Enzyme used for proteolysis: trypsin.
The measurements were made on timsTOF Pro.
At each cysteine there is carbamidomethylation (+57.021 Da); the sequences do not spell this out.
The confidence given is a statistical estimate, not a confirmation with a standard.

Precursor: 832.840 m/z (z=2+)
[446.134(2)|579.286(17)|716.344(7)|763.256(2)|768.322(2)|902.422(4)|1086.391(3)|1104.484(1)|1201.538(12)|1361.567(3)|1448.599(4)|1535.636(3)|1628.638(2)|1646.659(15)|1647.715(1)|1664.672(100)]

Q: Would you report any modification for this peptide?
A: None to report.

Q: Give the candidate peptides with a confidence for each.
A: ESSCPSDWHPYGSR - 0.99

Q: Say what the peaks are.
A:
1664.672 precursor
579.286 y5
1201.538 y10
716.344 y6
1448.599 y12
902.422 y7
1535.636 y13
1086.391 b9
1361.567 y11
763.256 b7
446.134 b4-H2O
768.322 y13^2+
1104.484 y9